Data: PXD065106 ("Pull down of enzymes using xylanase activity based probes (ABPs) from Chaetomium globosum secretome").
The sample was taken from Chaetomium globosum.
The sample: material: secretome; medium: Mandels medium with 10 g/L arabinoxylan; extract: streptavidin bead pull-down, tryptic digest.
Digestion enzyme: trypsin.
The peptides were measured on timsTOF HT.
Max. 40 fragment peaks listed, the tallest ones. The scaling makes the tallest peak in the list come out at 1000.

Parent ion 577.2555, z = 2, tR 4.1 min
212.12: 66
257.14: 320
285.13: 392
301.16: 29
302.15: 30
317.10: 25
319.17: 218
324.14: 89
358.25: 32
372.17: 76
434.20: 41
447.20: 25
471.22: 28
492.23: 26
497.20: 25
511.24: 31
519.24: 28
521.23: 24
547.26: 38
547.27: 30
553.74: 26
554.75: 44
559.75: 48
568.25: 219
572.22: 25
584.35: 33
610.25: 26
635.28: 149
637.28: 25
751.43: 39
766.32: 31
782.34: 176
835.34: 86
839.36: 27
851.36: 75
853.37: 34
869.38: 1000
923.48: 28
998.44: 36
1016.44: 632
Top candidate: HFSFNSDGSR
Probability: 0.99
Next best: none close
Monoisotopic mass: 1152.4948 Da
Precursor error: +1.4 ppm
Intensity explained: 82%
Protein: 6-phosphogluconolactonase (CHGG_04629, Q2H0R7)
Protein positions: 346-355
Protein's organism: Chaetomium globosum
Observed mass: 1152.496 Da
Fragment matches:
212.12: 66 = ?
257.14: 320 = a2
285.13: 392 = b2
301.16: 29 = y3-H2O
302.15: 30 = y3-NH3
317.10: 25 = ?
319.17: 218 = y3
324.14: 89 = ?
358.25: 32 = ?
372.17: 76 = b3
434.20: 41 = y4
447.20: 25 = ?
471.22: 28 = ?
492.23: 26 = ?
497.20: 25 = ?
511.24: 31 = ?
519.24: 28 = b4
521.23: 24 = y5
547.26: 38 = ?
547.27: 30 = ?
553.74: 26 = ?
554.75: 44 = ?
559.75: 48 = ?
568.25: 219 = p-H2O++
572.22: 25 = ?
584.35: 33 = ?
610.25: 26 = ?
635.28: 149 = y6
637.28: 25 = ?
751.43: 39 = ?
766.32: 31 = ?
782.34: 176 = y7
835.34: 86 = b7
839.36: 27 = ?
851.36: 75 = y8-H2O
853.37: 34 = ?
869.38: 1000 = y8
923.48: 28 = ?
998.44: 36 = y9-H2O
1016.44: 632 = y9